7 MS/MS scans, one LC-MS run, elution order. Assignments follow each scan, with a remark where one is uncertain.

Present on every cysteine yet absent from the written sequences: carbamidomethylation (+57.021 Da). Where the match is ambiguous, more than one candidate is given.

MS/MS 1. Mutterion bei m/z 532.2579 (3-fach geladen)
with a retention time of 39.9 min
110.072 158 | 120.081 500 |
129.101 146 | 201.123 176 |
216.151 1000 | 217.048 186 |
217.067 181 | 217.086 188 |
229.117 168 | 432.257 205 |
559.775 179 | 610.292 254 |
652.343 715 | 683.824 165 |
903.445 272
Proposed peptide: IDFTSQNHGYAVSR
Estimated confidence: good
Calculated monoisotopic mass: 1593.7536 Da
Explained intensity: 62%
Precursor neutral mass: 1593.752 Da
Annotated peaks:
110.072 158 = Imm-H | 120.081 500 = Imm-F |
129.101 146 = n/a | 201.123 176 = a2 |
216.151 1000 = n/a | 217.048 186 = n/a |
217.067 181 = n/a | 217.086 188 = n/a |
229.117 168 = b2 | 432.257 205 = y4 |
559.775 179 = y10(2+) | 610.292 254 = y11(2+) |
652.343 715 = y6 | 683.824 165 = y12(2+) |
903.445 272 = y8

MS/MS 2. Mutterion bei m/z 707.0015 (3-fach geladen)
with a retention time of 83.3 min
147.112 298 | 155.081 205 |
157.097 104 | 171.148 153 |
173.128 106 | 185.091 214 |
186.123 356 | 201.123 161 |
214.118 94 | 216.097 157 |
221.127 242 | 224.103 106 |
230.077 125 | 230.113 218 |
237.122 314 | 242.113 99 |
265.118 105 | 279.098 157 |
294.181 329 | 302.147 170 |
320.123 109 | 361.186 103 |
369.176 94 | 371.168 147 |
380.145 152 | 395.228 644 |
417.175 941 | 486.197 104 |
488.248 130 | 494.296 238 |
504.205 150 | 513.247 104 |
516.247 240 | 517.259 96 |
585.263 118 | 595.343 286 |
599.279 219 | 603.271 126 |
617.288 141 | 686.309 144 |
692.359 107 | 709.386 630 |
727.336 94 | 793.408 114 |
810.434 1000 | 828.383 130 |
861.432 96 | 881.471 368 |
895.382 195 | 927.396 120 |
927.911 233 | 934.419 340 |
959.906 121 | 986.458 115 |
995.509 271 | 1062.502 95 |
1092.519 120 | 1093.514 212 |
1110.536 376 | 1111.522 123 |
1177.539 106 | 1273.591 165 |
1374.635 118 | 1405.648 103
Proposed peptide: AASPGFDVTYDNATNTVTFK
Estimated confidence: firm
Calculated monoisotopic mass: 2117.9906 Da
Explained intensity: 70%
Precursor neutral mass: 2117.983 Da
Annotated peaks:
147.112 298 = y1 | 155.081 205 = internal PG |
157.097 104 = internal SP-CO | 171.148 153 = n/a |
173.128 106 = internal VT-CO | 185.091 214 = internal SP |
186.123 356 = n/a | 201.123 161 = internal VT |
214.118 94 = n/a | 216.097 157 = internal TN |
221.127 242 = n/a | 224.103 106 = internal SPG-H2O |
230.077 125 = internal DN | 230.113 218 = b3 |
237.122 314 = internal TY-CO | 242.113 99 = internal SPG |
265.118 105 = internal TY | 279.098 157 = internal YD |
294.181 329 = y2 | 302.147 170 = internal PGF |
320.123 109 = internal GFD | 361.186 103 = n/a |
369.176 94 = n/a | 371.168 147 = n/a |
380.145 152 = internal TYD | 395.228 644 = y3 |
417.175 941 = internal PGFD | 486.197 104 = n/a |
488.248 130 = n/a | 494.296 238 = y4 |
504.205 150 = n/a | 513.247 104 = b6-H2O |
516.247 240 = internal PGFDV | 517.259 96 = n/a |
585.263 118 = n/a | 595.343 286 = y5 |
599.279 219 = n/a | 603.271 126 = n/a |
617.288 141 = internal PGFDVT | 686.309 144 = n/a |
692.359 107 = y6-NH3 | 709.386 630 = y6 |
727.336 94 = b8-H2O | 793.408 114 = y7-NH3 |
810.434 1000 = y7 | 828.383 130 = b9-H2O |
861.432 96 = n/a | 881.471 368 = y8 |
895.382 195 = n/a | 927.396 120 = n/a |
927.911 233 = n/a | 934.419 340 = n/a |
959.906 121 = n/a | 986.458 115 = n/a |
995.509 271 = y9 | 1062.502 95 = n/a |
1092.519 120 = y10-H2O | 1093.514 212 = y10-NH3 |
1110.536 376 = y10 | 1111.522 123 = n/a |
1177.539 106 = n/a | 1273.591 165 = y11 |
1374.635 118 = n/a | 1405.648 103 = n/a

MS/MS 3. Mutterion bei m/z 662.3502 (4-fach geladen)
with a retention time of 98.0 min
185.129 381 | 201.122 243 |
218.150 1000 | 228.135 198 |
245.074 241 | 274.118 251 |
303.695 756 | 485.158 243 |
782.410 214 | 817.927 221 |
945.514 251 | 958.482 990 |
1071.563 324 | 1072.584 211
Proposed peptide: ALQEDEVVKAALGNHIYTSFLEAK
Estimated confidence: good
Calculated monoisotopic mass: 2645.3701 Da
Explained intensity: 65%
Precursor neutral mass: 2645.372 Da
Annotated peaks:
185.129 381 = b2 | 201.122 243 = y2-NH3 |
218.150 1000 = y2 | 228.135 198 = n/a |
245.074 241 = internal ED | 274.118 251 = n/a |
303.695 756 = n/a | 485.158 243 = n/a |
782.410 214 = y14(2+) | 817.927 221 = y15(2+) |
945.514 251 = n/a | 958.482 990 = y8 |
1071.563 324 = y9 | 1072.584 211 = n/a

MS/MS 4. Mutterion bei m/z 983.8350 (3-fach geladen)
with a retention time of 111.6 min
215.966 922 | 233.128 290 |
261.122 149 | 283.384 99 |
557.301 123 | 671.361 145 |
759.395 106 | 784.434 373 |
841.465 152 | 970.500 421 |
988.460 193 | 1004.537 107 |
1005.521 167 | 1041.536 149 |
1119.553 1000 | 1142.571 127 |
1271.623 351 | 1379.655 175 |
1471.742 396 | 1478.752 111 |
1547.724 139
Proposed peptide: RLGMNVLGYDPYVSIETAWNISSHVK
Estimated confidence: good
Calculated monoisotopic mass: 2948.4855 Da
Explained intensity: 71%
Precursor neutral mass: 2948.483 Da
Annotated peaks:
215.966 922 = n/a | 233.128 290 = internal PY-CO |
261.122 149 = internal PY | 283.384 99 = n/a |
557.301 123 = y5 | 671.361 145 = b6 |
759.395 106 = n/a | 784.434 373 = y7 |
841.465 152 = b8 | 970.500 421 = y8 |
988.460 193 = n/a | 1004.537 107 = b9 |
1005.521 167 = n/a | 1041.536 149 = y9 |
1119.553 1000 = b10 | 1142.571 127 = y10 |
1271.623 351 = y11 | 1379.655 175 = b12 |
1471.742 396 = y13 | 1478.752 111 = b13 |
1547.724 139 = n/a

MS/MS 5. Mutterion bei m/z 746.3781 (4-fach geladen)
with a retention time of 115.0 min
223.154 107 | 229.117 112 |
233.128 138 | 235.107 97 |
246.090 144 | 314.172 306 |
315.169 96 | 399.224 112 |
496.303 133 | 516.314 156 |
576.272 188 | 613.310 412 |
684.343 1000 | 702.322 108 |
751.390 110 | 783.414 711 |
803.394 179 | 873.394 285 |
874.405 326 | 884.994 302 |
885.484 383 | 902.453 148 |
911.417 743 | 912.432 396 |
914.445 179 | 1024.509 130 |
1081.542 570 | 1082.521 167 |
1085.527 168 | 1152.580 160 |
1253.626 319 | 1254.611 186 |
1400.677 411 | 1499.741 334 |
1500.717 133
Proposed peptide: HIGAYAAVMNGVDAIVFTAGIGENDAHIR
Estimated confidence: good
Calculated monoisotopic mass: 2981.4818 Da
Explained intensity: 61%
Precursor neutral mass: 2981.483 Da
Annotated peaks:
223.154 107 = a2 | 229.117 112 = n/a |
233.128 138 = n/a | 235.107 97 = internal AY |
246.090 144 = internal MN | 314.172 306 = n/a |
315.169 96 = n/a | 399.224 112 = internal VDAI |
496.303 133 = y4 | 516.314 156 = n/a |
576.272 188 = n/a | 613.310 412 = b6 |
684.343 1000 = b7 | 702.322 108 = n/a |
751.390 110 = n/a | 783.414 711 = b8 |
803.394 179 = n/a | 873.394 285 = n/a |
874.405 326 = n/a | 884.994 302 = n/a |
885.484 383 = n/a | 902.453 148 = n/a |
911.417 743 = y8 | 912.432 396 = n/a |
914.445 179 = b9 | 1024.509 130 = y9 |
1081.542 570 = y10 | 1082.521 167 = n/a |
1085.527 168 = b11 | 1152.580 160 = y11 |
1253.626 319 = y12 | 1254.611 186 = n/a |
1400.677 411 = y13 | 1499.741 334 = y14 |
1500.717 133 = n/a

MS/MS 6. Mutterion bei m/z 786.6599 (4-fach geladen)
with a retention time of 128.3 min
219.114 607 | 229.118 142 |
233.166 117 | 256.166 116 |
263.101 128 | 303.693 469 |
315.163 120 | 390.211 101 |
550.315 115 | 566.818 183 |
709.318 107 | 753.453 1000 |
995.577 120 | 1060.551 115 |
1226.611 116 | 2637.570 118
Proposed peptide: FAVDFLTETTKNLLDSDTHELPPLLEGK
Estimated confidence: tentative
Precursor neutral mass: 3142.610 Da
Annotated peaks:
219.114 607 = b2 | 229.118 142 = internal LD |
233.166 117 = n/a | 256.166 116 = n/a |
263.101 128 = internal DF | 303.693 469 = n/a |
315.163 120 = y3-H2O | 390.211 101 = n/a |
550.315 115 = n/a | 566.818 183 = y10(2+) |
709.318 107 = n/a | 753.453 1000 = y7 |
995.577 120 = y9 | 1060.551 115 = y19(2+) |
1226.611 116 = n/a | 2637.570 118 = n/a

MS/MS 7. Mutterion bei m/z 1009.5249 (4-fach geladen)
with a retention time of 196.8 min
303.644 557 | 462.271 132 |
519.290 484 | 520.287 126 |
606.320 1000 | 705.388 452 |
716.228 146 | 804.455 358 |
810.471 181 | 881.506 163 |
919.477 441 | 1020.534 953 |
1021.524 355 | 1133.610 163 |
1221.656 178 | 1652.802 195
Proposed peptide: TIPQGLTSLLAFNAANSLEDNLVAMTESLTDVVSGSVTR
Estimated confidence: tentative
Precursor neutral mass: 4034.070 Da
Annotated peaks:
303.644 557 = n/a | 462.271 132 = y4 |
519.290 484 = y5 | 520.287 126 = n/a |
606.320 1000 = y6 | 705.388 452 = y7 |
716.228 146 = n/a | 804.455 358 = y8 |
810.471 181 = n/a | 881.506 163 = n/a |
919.477 441 = y9 | 1020.534 953 = y10 |
1021.524 355 = n/a | 1133.610 163 = y11 |
1221.656 178 = n/a | 1652.802 195 = y16

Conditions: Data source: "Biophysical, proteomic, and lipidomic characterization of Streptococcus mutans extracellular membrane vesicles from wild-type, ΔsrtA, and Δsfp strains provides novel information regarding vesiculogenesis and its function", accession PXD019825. organism=Streptococcus mutans serotype C. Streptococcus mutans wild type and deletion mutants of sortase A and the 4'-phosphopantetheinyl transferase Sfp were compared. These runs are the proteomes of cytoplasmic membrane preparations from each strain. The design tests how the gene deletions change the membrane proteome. Digestion of the proteins employed trypsin. Analysis was carried out on Q Exactive HF.